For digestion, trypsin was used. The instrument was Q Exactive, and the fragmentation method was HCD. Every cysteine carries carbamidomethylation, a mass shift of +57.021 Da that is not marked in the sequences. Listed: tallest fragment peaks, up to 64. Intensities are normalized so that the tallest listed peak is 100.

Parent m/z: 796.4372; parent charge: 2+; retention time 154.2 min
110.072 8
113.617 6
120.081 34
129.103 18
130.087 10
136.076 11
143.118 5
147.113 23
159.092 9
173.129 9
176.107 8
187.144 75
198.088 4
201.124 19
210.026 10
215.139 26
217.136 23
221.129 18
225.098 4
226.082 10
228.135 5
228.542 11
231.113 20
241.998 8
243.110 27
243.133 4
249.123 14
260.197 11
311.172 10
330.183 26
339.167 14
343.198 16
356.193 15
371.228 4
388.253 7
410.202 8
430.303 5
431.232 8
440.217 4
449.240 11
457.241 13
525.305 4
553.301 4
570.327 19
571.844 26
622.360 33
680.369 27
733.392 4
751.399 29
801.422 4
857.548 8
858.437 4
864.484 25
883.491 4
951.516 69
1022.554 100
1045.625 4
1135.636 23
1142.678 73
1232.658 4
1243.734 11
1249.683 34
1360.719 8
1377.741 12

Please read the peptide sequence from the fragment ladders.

For the precursor at m/z 796.4372 in charge state 2+, the neutral mass is 1590.860 Da.

The y ions, taken from the C-terminus, build up from water plus a proton (19.018):
y1 147.113: +128.095 = K
y2 260.197: +113.084 = L/I
y3 388.253: +128.056 = Q
y5 622.360: +234.107 = perhaps A + Y, or F + S, or H + P (order unknown)
y6 751.399: +129.039 = a gap consistent with E
y7 864.484: +113.085 = L/I
y8 951.516: +87.032 = S
y9 1022.554: +71.038 = A
y10 1135.636: +113.082 = L/I
y11 1249.683: +114.047 = N
y12 1377.741: +128.058 = Q
What is left from the last y ion to MH+: 214.13 = perhaps L/I + T (order unknown)

Starting from a proton (1.007), the b series reads from the N-terminus:
b2 215.139: +214.132 = perhaps L/I + T (order unknown)
b3 343.198: +128.059 = Q
b4 457.241: +114.043 = N
b5 570.327: +113.086 = L/I

From these steps alone: (214.132 Da)QNLASL(129.039 Da)(234.107 Da)QLK. L = Leu or Ile.

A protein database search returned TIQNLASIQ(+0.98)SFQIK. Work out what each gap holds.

TI accounts for the 214.132 gap (calc. 214.132).
Q(+0.98) accounts for the 129.039 gap (calc. 129.043).
SF accounts for the 234.107 gap (calc. 234.100).
The whole peptide comes to 1590.862 Da, against 1590.860 measured.

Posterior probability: 0.99
Ions assigned:
120.08,imm F
129.10,y1-H2O
130.09,y1-NH3
147.11,y1
173.13,int. SI-CO
187.14,a2
201.12,int. SI
215.14,b2
228.14,int. NL
243.11,int. QN
243.13,int. IQ(+0.98)
260.20,y2
343.20,b3
356.19,int. IQN
371.23,y3-NH3
388.25,y3
440.22,b4-NH3
457.24,b4
553.30,b5-NH3
570.33,b5
622.36,y5
680.37,y12-H2O²⁺
733.39,y6-H2O
751.40,y6
864.48,y7
951.52,y8
1022.55,y9
1135.64,y10
1232.66,y11-NH3
1249.68,y11
1360.72,y12-NH3
1377.74,y12